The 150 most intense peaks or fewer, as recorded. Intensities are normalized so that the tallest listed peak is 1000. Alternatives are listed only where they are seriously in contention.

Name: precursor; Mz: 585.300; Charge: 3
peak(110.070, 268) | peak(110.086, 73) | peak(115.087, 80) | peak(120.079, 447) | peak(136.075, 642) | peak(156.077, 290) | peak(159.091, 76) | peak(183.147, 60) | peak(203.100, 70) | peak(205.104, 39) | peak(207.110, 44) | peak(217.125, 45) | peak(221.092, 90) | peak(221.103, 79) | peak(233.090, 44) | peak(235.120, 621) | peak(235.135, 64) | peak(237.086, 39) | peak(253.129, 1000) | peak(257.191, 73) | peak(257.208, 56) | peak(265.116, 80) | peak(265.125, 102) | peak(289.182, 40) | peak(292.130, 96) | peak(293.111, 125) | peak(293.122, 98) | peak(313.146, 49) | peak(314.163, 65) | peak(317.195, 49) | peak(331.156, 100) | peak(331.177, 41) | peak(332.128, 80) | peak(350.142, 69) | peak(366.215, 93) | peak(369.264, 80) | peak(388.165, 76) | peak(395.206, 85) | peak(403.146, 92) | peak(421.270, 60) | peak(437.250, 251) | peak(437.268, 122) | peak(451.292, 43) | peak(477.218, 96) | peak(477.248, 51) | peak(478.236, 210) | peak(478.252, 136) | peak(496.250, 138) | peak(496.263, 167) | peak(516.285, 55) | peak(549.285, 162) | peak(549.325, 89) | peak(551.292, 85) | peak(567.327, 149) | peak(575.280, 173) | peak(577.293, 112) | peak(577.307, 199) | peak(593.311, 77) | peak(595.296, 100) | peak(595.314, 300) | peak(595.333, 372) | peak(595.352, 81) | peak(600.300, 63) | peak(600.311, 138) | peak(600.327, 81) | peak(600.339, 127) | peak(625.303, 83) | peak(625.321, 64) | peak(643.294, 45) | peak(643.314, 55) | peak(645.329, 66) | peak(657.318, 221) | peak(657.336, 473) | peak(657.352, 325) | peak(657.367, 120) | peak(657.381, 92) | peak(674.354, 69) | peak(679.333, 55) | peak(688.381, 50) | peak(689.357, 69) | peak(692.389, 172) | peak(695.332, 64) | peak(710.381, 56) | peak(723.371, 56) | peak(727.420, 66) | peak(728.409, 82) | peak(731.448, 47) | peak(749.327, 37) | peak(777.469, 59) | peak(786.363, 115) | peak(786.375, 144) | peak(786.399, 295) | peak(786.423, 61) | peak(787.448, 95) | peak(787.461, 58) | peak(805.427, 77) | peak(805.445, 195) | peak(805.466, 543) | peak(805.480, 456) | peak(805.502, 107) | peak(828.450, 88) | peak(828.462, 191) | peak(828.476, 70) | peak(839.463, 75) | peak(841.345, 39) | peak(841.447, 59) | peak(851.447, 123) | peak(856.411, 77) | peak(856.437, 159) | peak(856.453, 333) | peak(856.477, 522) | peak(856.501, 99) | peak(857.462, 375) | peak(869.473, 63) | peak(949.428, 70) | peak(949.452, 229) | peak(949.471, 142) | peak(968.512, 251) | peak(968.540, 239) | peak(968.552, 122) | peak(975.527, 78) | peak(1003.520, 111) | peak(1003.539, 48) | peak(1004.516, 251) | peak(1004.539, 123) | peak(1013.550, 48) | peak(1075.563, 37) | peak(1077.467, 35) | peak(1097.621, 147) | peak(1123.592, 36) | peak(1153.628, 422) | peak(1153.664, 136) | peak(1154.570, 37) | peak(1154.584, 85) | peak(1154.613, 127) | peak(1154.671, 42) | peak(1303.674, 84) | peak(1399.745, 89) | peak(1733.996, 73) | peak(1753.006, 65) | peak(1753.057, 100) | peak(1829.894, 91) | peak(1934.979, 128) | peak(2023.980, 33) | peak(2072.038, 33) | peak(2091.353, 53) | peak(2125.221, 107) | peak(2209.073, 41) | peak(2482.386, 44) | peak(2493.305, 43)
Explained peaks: 156.077 -> y1 +H, 253.129 -> y2 +P, 366.215 -> y3 +L, 437.250 -> y4 +A, 600.311 -> y5 +Y, 657.336 -> y6 +G, 786.375 -> y7 +E, 949.452 -> y8 +Y, 395.206 -> b4, 496.250 -> b5 +T, 595.314 -> b6 +V, 692.389 -> b7 +P, 805.466 -> b8 +I, 968.512 -> b9 +Y, 549.285 -> b10^2 +E, 1154.584 -> b11 +G, 235.120 -> y2-H2O, 478.236 -> b5-H2O, 577.307 -> b6-H2O, 674.354 -> b7-H2O, 787.448 -> b8-H2O, 567.327 -> a6, 777.469 -> a8, 292.130 -> internal-GYA, 110.070 -> immonium H, 136.075 -> immonium Y
Assignment: GVTHTVPIYEGYALPH
Confidence in the match: 99%
Modified residues: none | Chemical formula: C82H120N20O23 | Matched intensity: 34% | Backbone bonds with an ion: 12 of 15

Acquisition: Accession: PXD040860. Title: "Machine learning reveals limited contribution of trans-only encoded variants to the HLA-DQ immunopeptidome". Species of origin: Homo sapiens. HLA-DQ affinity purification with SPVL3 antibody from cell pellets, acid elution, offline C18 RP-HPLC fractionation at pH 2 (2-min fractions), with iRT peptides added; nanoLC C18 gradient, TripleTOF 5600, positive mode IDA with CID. Recorded for this sample: run type: fraction series; strain: IHW09060; material: HLA-homozygous B lymphoblastoid cells; medium: RPMI with 15% fetal bovine serum and sodium pyruvate; extract: HLA-DQ-bound peptides (SPVL3 antibody affinity eluate); fraction: RP-HPLC fraction 23. The peptides were not produced by a protease digestion step. The experiment used TripleTOF 5600 as its mass spectrometer.